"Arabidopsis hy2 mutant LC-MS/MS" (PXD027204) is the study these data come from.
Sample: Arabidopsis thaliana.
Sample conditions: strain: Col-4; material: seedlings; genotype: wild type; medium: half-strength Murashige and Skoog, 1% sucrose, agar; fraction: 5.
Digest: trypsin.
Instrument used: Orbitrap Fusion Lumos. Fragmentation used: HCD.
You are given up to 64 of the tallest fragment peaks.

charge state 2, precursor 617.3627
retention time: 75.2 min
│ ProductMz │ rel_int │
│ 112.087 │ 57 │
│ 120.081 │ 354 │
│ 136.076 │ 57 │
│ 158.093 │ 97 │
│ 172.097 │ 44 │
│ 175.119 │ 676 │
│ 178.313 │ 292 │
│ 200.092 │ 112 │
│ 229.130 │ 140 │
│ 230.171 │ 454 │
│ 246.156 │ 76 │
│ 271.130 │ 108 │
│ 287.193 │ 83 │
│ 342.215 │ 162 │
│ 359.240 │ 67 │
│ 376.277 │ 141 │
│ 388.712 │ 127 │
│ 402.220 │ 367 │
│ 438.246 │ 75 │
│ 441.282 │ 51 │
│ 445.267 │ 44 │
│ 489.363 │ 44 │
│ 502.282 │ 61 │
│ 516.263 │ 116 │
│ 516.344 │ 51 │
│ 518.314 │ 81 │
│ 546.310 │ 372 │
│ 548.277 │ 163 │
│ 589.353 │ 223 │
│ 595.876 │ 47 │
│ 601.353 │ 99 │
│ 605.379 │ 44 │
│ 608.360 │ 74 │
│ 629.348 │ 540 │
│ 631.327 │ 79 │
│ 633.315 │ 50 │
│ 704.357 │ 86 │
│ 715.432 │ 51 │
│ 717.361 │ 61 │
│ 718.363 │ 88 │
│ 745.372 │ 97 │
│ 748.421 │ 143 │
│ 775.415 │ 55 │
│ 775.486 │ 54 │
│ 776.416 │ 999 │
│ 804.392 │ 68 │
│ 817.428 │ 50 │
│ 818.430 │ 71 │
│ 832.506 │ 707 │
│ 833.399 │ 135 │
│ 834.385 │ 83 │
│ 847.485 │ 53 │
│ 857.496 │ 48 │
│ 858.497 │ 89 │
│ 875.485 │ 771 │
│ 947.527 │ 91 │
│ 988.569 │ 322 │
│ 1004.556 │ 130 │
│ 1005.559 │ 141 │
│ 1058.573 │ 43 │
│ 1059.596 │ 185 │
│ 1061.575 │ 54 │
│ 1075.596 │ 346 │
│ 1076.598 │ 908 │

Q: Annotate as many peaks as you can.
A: y1 175.119 | y2 246.156 | y3 359.240 | y5 605.379 | y7 775.486 | y8 832.506 | y9 947.527 | b1 287.193 | b2 402.220 | b4 516.263 | b5 629.348 | b6 776.416 | b7 875.485 | b8 988.569 | y1-NH3 158.093 | y2-NH3 229.130 | y3-NH3 342.215 | y4-NH3 441.282 | a5 601.353 | a6 748.421 | a7 847.485 | parent-H2O++ 608.360 | immonium R-NH3 112.087 | immonium F 120.081 | intact tag 230.171

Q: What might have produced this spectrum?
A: [+229.1629]-GDGGLFVLAR
Reliability: 99%
Close rivals: -